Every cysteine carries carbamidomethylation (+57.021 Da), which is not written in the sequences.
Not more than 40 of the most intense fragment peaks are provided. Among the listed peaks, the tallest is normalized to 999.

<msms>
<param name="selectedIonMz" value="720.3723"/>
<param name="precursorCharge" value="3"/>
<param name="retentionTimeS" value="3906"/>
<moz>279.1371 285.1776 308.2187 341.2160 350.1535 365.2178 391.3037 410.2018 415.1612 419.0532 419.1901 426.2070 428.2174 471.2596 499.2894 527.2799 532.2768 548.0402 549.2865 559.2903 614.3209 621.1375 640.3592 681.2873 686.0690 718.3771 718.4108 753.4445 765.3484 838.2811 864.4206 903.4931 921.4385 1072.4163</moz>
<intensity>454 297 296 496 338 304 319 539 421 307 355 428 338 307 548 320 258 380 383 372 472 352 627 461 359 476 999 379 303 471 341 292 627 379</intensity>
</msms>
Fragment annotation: [(341.2160, "int GAVL"), (410.2018, "b5-18"), (428.2174, "b5"), (527.2799, "b6"), (640.3592, "b7"), (753.4445, "b8"), (765.3484, "y6"), (864.4206, "y7"), (921.4385, "y8")]
Match: LADGAVLIVDAAEGVM(+15.99)VNTER (prob. 90%)
Elemental formula: C91H155N25O33S
Calculated monoisotopic mass: 2158.0940 Da
Precursor mass error: +0.5 ppm
Bond coverage: 7 of 20
Observed mass: 2158.095 Da

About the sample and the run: organism=Arabidopsis thaliana. Experimental condition: extract: IgG bead affinity purification, in-gel tryptic digest. enzyme=trypsin. The instrument used was maXis.